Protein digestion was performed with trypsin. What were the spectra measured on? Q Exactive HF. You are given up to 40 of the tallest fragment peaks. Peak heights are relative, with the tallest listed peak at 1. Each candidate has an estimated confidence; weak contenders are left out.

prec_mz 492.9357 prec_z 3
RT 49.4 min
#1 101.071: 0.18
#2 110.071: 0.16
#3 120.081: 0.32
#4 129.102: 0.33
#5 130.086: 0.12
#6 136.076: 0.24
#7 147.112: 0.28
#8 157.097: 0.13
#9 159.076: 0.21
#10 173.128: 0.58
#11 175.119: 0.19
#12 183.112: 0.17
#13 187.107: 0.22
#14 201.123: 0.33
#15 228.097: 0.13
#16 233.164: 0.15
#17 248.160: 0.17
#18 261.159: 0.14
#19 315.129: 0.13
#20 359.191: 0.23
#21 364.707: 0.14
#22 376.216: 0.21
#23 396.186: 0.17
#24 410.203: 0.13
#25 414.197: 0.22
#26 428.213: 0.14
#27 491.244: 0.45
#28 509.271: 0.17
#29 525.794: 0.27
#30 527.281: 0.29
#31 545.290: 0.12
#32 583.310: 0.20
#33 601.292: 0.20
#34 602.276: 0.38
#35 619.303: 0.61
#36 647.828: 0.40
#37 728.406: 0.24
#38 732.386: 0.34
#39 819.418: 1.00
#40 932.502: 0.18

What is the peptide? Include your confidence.
LSASSVLSLQDQTK
Confidence in the match: 99%

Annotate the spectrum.
101.071  imm Q
129.102  y1-H2O
130.086  y1-NH3
147.112  y1
159.076  internal SA
173.128  a2
183.112  b2-H2O
187.107  internal SV
201.123  b2
248.160  y2
359.191  b4
376.216  y3
428.213  b5-H2O
491.244  y4
527.281  b6-H2O
545.290  b6
601.292  y5-H2O
602.276  y5-NH3
619.303  y5
732.386  y6
819.418  y7
932.502  y8